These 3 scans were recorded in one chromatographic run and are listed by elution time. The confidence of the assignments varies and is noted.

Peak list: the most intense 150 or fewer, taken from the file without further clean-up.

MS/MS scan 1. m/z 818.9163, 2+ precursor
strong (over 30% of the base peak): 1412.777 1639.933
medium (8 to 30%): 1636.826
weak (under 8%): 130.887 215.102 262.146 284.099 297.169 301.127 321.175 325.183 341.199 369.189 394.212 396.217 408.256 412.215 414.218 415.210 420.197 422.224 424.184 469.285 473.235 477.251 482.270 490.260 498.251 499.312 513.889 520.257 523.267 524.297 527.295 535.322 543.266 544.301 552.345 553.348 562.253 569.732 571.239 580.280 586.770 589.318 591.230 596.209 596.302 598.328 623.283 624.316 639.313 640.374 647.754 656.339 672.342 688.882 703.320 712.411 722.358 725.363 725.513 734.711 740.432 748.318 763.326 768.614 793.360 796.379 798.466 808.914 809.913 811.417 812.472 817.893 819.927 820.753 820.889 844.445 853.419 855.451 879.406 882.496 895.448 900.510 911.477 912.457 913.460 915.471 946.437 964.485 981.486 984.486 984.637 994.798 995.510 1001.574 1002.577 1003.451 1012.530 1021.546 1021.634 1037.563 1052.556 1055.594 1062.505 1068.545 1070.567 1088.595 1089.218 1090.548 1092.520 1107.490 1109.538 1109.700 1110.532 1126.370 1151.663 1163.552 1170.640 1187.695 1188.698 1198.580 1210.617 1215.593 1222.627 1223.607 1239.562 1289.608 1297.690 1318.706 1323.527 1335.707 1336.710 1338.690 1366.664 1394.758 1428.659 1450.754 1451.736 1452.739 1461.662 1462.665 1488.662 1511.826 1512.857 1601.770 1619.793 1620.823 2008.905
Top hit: WNLLQ(deam)QQTTTTSSK
Certainty: 65%
Competing matches: WN(deam)LLQQQTTTTSSK (10%); WNLLQQQTTTTSSK via the M+1 peak (10%); none of these (15%)
Matched peaks for the leading candidate:
284.099: b2-NH3
301.127: b2
321.175: y3
414.218: b3
422.224: y4
523.267: y5
527.295: b4
624.316: y6
639.313: b5-NH3
656.339: b5
725.363: y7
809.913: parent-H2O(2+)
853.419: y8
912.457: b7
913.460: b7 13C
981.486: y9
995.510: b8-H2O
1092.520: y10-H2O
1110.532: y10
1198.580: b10-NH3
1215.593: b10
1223.607: y11
1318.706: y12-H2O
1336.710: y12
1450.754: y13

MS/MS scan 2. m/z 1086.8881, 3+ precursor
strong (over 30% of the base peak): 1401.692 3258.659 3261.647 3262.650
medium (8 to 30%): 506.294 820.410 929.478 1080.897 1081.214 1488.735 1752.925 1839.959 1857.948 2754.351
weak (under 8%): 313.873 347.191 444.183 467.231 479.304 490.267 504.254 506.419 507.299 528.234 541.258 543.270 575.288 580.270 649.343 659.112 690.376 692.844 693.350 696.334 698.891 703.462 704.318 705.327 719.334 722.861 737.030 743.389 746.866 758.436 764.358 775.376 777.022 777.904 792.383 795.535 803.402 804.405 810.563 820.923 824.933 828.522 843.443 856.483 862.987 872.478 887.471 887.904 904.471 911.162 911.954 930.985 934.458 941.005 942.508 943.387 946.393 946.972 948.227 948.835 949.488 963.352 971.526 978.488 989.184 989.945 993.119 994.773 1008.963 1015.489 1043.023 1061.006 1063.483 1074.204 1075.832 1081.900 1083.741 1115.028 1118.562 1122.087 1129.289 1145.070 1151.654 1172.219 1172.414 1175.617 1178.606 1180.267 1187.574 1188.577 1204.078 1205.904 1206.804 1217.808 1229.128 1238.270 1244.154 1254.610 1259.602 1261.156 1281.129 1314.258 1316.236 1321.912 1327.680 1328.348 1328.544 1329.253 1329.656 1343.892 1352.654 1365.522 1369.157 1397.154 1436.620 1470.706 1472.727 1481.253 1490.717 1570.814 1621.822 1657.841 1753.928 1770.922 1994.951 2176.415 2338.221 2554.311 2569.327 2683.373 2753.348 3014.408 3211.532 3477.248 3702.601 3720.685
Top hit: none found

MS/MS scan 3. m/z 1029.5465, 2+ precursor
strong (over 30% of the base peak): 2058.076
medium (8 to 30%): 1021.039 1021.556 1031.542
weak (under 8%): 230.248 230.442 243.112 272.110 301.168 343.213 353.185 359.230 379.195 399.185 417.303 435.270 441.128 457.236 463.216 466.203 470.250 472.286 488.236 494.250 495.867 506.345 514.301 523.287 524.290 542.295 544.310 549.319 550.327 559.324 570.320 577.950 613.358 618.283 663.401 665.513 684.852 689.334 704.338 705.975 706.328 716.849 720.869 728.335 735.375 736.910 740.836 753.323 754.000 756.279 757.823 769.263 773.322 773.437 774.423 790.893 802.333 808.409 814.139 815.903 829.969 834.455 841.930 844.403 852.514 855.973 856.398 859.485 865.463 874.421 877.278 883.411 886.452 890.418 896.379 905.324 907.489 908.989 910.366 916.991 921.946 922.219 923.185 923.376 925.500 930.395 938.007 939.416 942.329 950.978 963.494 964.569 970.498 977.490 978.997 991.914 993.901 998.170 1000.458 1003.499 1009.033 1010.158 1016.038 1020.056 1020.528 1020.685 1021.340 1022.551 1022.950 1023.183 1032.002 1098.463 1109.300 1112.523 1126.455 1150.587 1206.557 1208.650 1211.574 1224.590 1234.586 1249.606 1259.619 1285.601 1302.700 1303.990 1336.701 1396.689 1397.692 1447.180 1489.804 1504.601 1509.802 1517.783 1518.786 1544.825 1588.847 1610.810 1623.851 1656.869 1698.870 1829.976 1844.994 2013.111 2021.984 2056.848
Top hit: no confident match

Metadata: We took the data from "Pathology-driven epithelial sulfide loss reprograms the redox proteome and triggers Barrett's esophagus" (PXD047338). Species of origin: Homo sapiens. Sample conditions: material: esophageal biopsy. Proteins were cut into peptides with trypsin. Instrument = timsTOF Pro 2.